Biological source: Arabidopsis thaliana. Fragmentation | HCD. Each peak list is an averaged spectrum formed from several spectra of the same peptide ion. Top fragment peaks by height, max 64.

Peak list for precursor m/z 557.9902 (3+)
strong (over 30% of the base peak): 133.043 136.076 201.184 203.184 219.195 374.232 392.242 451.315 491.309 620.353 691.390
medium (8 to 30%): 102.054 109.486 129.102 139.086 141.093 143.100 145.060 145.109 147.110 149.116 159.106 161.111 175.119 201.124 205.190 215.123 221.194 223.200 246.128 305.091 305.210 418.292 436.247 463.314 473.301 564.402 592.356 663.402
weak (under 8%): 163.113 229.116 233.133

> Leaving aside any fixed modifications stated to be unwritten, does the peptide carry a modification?
Reportable modification: yes; an iTRAQ 8-plex tag on the N-terminus, carbamidomethylation on C8 and an iTRAQ 8-plex tag on K10.

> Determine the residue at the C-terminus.
Lysine (K).

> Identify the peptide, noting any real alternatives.
[iTRAQ8plex]-SVEALSGC[Carbamidomethyl]LK[iTRAQ8plex] (confidence 0.99)

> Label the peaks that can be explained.
102.05 (E immonium); 133.04 (C(cam) immonium); 305.09 (internal SGC[Carbamidomethyl]); 305.21 (tag ion); 392.24 (b1); 451.32 (y1); 463.31 (a2); 473.30 (b2-H2O); 491.31 (b2); 564.40 (y2); 592.36 (a3); 620.35 (b3); 663.40 (a4); 691.39 (b4)

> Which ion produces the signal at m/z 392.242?
At m/z 392.242 the ion is b1, which denotes the first residue (S), charge 1+.

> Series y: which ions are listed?
y1 and y2.

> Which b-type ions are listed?
b1, b2, b3 and b4.